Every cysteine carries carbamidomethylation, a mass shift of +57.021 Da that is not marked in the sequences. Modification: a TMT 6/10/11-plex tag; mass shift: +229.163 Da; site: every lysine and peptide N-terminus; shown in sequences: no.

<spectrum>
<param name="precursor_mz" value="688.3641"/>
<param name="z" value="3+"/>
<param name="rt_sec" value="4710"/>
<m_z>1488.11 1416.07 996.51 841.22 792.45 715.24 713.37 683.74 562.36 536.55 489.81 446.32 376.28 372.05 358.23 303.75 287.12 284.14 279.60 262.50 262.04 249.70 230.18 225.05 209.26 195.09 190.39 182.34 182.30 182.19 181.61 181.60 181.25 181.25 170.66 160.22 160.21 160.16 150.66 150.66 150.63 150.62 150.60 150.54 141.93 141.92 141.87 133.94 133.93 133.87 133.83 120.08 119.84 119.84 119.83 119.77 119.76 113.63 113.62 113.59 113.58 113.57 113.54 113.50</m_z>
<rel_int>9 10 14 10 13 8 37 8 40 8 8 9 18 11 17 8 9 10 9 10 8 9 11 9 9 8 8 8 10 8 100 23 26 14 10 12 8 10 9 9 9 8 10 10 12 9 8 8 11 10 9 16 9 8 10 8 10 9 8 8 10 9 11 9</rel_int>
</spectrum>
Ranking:
1) QPEEPWFQTEWK, probability 0.99
Modified residues: only the fixed ones
Elemental formula: C92[13C]8H141N19[15N]2O26
Mass error: +6.7 ppm
Explained intensity: 19%
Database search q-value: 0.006
Source protein: L-arabinose-binding periplasmic protein (araF, P02924)
Protein's organism: Escherichia coli
Stretches of unproven order: P2-E4, P5-W6, F7-Q8, T9-E10
What each peak is:
y2: 562.36
b4: 713.37
y1: 376.28
b1: 358.23
immonium F: 120.08
b6: 996.51
y4: 792.45

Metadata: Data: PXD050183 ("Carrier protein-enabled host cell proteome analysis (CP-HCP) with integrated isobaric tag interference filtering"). Sample species: Escherichia coli. The sample: strain: DH5-alpha; material: cell lysate digest; medium: LB broth. Proteolytic enzyme: trypsin. Instrument: Orbitrap Fusion (fragmentation by HCD).